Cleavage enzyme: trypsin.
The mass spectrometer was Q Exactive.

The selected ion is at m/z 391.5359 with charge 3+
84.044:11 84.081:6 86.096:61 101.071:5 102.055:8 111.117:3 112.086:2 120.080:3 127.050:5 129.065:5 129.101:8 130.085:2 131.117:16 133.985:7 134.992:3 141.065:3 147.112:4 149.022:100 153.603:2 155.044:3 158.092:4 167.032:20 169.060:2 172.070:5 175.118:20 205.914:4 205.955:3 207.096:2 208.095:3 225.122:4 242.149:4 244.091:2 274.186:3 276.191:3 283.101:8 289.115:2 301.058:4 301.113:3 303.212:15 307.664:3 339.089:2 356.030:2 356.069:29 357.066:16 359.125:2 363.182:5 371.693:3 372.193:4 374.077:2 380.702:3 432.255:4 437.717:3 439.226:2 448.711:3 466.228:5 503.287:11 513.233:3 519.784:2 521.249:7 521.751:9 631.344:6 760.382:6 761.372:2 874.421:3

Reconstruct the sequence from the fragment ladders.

With m/z 391.5359 and charge 3+, the precursor has a neutral mass of 1171.586 Da.

The y series goes from the C-terminus, and its starting value is water plus a proton (19.018):
y1 175.118: +156.100 = R
y2 303.212: +128.094 = K
y3 432.255: +129.043 = E
y4 503.287: +71.032 = A
y5 631.344: +128.057 = Q
y6 760.382: +129.038 = E
y7 874.421: +114.039 = N
Subtracting the last y ion from MH+: 298.17 = unidentified residues

That gives <gap 298.17>NEQAEKR; these steps do not settle the rest.

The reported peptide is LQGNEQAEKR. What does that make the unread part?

LQG accounts for the 298.17 gap (calc. 298.164).
The peptide's calculated mass is 1171.595 Da.

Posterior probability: 99%
Assigned peaks: 175.118 y1; 303.212 y2; 432.255 y3; 503.287 y4; 631.344 y5; 760.382 y6; 380.702 y6²⁺; 874.421 y7; 437.717 y7²⁺; 466.228 y8²⁺; 242.149 b2; 158.092 y1-NH3; 307.664 y5-NH3²⁺; 371.693 y6-H2O²⁺; 372.193 y6-NH3²⁺; 521.249 y9-H2O²⁺; 521.751 y9-NH3²⁺; 225.122 b2-NH3; 283.101 internal-GNE-H2O; 301.113 internal-GNE; 84.044 immonium E-H2O; 84.081 immonium K-NH3; 86.096 immonium L/I; 101.071 immonium Q; 102.055 immonium E; 112.086 immonium R-NH3